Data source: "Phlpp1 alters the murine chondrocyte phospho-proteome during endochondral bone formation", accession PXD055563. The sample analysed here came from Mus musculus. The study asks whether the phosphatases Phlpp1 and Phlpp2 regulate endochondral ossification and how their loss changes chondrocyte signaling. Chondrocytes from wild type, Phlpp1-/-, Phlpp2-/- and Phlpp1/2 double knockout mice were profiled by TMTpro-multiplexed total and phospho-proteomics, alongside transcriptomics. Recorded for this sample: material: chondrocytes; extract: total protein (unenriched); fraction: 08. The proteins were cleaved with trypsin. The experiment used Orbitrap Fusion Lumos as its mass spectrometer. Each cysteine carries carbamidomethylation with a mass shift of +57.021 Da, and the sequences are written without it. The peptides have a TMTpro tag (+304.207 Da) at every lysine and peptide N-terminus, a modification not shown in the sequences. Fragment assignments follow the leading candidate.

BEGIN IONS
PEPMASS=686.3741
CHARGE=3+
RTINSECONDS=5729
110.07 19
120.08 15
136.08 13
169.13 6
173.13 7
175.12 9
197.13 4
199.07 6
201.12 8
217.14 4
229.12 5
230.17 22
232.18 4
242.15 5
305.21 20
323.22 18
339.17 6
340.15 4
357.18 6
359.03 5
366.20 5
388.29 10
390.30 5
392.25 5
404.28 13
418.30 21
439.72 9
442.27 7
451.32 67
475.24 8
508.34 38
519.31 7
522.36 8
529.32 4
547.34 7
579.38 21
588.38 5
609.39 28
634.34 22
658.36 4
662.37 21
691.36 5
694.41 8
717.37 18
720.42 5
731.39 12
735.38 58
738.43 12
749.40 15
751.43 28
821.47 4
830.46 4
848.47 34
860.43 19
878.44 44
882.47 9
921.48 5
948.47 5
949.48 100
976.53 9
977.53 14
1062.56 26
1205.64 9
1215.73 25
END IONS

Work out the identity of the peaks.
y1 +K 451.32, y2 +A 522.36, y3 +G 579.38, y4 +D 694.41, y5 +G 751.43, y6 +M 882.47, b1 +L 418.30, b2 +E 547.34, b3 +D 662.37, b4 +S 749.40, b5 +E 878.44, b6 +A 949.48, b7 +I 1062.56, b4-H2O 731.39, b5-H2O 860.43, a1 390.30, a6 921.48, intact tag 305.21

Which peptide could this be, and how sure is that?
LEDSEAILMGDGAK
Estimated confidence: 99%
Alternative assignments: none found

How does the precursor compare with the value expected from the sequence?
That is an error of -0.1 ppm, since the calculated m/z is 686.3742.

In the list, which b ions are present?
b1, b2, b3, b4, b5, b6 and b7.

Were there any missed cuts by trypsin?
No, none.

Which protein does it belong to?
Golgb1 protein (Golgb1, B2RWW2), residues 1797 to 1810.